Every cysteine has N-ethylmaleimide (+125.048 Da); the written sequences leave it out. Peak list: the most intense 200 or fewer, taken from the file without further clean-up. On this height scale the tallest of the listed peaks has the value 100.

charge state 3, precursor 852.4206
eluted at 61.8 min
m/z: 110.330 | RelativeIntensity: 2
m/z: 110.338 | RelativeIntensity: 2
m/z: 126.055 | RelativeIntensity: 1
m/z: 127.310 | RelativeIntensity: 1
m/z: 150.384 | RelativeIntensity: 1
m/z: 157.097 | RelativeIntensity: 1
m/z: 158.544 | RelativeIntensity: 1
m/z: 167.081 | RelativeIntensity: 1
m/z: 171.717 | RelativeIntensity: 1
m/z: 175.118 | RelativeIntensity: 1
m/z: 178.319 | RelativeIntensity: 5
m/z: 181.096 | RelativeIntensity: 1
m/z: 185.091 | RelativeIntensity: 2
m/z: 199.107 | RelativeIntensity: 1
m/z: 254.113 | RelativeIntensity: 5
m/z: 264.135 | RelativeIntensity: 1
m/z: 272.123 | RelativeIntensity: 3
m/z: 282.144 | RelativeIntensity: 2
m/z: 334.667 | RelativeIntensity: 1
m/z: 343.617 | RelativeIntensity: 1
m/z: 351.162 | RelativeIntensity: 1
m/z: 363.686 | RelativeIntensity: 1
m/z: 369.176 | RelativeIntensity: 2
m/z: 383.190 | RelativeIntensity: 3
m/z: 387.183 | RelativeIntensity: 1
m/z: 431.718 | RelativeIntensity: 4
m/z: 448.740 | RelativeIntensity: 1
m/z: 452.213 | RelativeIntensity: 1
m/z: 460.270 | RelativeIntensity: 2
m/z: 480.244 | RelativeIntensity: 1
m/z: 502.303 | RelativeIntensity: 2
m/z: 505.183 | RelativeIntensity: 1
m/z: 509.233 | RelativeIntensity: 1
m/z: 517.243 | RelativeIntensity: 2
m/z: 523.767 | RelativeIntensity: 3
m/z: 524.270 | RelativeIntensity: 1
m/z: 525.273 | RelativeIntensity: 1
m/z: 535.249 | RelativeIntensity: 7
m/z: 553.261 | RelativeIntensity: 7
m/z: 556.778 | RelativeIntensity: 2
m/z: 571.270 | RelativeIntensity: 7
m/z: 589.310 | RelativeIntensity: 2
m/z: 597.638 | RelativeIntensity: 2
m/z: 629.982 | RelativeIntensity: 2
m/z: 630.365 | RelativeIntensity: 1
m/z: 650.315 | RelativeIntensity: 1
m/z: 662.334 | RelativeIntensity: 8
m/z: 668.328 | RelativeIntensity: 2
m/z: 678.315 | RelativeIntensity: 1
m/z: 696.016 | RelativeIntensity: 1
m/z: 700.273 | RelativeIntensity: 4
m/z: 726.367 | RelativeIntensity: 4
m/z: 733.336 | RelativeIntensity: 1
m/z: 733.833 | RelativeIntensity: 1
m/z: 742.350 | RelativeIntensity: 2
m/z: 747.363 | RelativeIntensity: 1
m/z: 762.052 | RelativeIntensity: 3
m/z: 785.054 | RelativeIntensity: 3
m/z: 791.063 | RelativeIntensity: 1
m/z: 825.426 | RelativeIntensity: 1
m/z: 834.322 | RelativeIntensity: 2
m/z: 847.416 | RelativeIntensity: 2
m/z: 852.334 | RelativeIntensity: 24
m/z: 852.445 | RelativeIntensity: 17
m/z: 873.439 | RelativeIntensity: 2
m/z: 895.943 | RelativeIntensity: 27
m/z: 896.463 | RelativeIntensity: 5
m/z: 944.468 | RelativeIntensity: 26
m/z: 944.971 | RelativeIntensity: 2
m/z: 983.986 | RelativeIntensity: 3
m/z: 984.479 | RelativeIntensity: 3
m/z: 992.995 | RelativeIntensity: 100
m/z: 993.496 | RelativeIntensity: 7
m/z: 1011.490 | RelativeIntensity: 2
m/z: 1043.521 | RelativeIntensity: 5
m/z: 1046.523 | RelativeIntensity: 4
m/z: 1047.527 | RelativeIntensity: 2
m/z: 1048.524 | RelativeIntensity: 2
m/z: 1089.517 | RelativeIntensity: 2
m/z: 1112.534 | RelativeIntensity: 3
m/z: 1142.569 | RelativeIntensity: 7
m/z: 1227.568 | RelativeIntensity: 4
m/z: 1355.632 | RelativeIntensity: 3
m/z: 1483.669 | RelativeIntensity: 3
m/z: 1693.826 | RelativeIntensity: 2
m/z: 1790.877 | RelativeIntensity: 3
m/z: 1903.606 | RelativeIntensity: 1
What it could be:
* PSSPTTPPPPIQQDTDAVHEWVR (high)
Molecular formula: C113H171N31O37
Mass error: -2.1 ppm
Intensity explained: 68%
Bond coverage: 19 of 22
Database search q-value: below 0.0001
Precursor neutral mass: 2554.240 Da
Cleavage: one end was not made by the enzyme
Residues whose order the peaks leave open: P1-S2, P10-I11, W21-V22
Labelled peaks:
157.097 → a2
167.081 → b2-H2O
175.118 → y1
181.096 → PT-H2O internal
185.091 → b2
199.107 → PT internal
254.113 → b3-H2O
272.123 → b3
351.162 → b4-H2O
363.686 → y5^2
369.176 → b4
448.740 → y7^2
452.213 → b5-H2O
460.270 → y3
502.303 → PPPPI internal
553.261 → b6-H2O
556.778 → y9^2
571.270 → b6
589.310 → y4
650.315 → b7-H2O
668.328 → b7
678.315 → y11^2
726.367 → y5
733.336 → y12-H2O^2
733.833 → y12-H2O^2 13C
742.350 → y12^2
747.363 → b8-H2O
762.052 → y20^3
791.063 → y21^3
825.426 → y6
847.416 → y14^2
895.943 → y15^2
896.463 → y7
944.468 → y16^2
944.971 → y16^2 13C
983.986 → b19^2
984.479 → b19^2 13C
992.995 → y17^2
993.496 → y17^2 13C
1011.490 → y8
1043.521 → y18^2
1112.534 → y9
1142.569 → y20^2
1227.568 → y10
1355.632 → y11
1693.826 → y14
1790.877 → y15

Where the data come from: Organisms in this study: Yarrowia lipolytica and Rhodotorula toruloides. Conditions of this sample: strain: IFO0880; material: cells; method: label-free data-dependent acquisition, Orbitrap Fusion Lumos. Digestion enzyme: trypsin. Peptides were fragmented with HCD.